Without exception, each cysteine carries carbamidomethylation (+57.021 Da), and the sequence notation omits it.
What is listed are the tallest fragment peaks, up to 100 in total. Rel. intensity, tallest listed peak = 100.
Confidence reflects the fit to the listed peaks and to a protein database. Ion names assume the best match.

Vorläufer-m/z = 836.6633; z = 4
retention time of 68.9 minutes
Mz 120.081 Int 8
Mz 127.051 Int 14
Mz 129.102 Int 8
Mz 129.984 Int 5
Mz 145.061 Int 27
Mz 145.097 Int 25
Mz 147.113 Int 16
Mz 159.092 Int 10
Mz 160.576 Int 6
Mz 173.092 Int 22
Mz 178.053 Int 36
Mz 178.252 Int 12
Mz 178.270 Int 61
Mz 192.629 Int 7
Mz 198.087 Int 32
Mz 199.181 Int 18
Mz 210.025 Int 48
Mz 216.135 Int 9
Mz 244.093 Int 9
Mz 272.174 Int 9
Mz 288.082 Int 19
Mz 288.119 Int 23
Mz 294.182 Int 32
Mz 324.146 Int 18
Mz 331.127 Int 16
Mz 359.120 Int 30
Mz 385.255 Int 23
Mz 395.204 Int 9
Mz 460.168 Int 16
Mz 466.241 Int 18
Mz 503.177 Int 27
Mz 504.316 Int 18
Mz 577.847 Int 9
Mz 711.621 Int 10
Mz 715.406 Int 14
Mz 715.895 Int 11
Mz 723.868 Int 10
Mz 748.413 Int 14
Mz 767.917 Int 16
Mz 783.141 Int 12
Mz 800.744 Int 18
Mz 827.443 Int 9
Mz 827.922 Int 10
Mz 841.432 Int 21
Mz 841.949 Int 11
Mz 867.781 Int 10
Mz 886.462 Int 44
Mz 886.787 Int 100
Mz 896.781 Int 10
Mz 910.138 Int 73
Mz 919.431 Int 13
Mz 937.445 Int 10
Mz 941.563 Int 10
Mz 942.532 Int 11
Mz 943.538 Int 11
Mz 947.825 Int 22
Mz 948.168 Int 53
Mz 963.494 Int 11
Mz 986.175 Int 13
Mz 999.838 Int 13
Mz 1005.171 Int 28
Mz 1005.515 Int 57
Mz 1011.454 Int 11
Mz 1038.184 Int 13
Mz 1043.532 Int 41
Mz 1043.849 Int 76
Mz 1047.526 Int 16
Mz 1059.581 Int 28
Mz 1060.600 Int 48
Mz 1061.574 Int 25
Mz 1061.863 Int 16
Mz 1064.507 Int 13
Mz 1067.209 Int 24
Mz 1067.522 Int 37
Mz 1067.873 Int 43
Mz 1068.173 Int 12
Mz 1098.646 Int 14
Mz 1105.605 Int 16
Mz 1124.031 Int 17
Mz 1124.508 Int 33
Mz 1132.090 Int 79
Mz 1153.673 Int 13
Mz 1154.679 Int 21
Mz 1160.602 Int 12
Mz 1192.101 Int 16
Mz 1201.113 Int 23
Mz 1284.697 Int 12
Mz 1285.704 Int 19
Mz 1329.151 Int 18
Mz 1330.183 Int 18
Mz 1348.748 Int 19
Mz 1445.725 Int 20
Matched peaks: 147.113 (y1) | 294.182 (y2) | 504.316 (y4) | 943.538 (y8) | 1153.673 (y10) | 715.406 (y12^2) | 841.432 (y14^2) | 1132.090 (y19^2) | 800.744 (y20^3) | 1329.151 (y23^2) | 886.462 (y23^3) | 910.138 (y24^3) | 947.825 (y25^3) | 986.175 (y26^3) | 1005.171 (y27^3) | 1043.532 (y28^3) | 1067.209 (y29^3) | 145.061 (b1) | 331.127 (b3) | 503.177 (b5) | 129.102 (y1-18) | 1192.101 (y20-17^2) | 198.087 (b2-18) | 244.093 (int. ADG) | 288.082 (int. DGD) | 359.120 (int. ADGD) | 395.204 (int. GTVH) | 120.081 (Imm-F) | 948.168 (y25^3 isotope)
Candidate: (+43.01)-TADGDLAGTVHPQLQDHDFEPLRPGEPIFK
Estimated confidence: 60%
Competing matches: none
Observed mass: 3342.624 Da

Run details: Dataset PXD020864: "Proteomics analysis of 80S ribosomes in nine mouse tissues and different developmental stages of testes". The biological source of the sample is Mus musculus. 80S monosomes isolated; proteins extracted in urea buffer, trypsin digested, desalted on tC18 Sep-Pak; nanoLC (Easy-nLC 1200, PepMap C18 trap and 25 cm analytical column) coupled to Orbitrap Fusion Lumos. Sample details: material: kidney; time: adult; extract: 80S ribosome (monosome) proteins. Digestion of the proteins employed trypsin. Fragmentation by HCD; spectra measured on Orbitrap Fusion Lumos.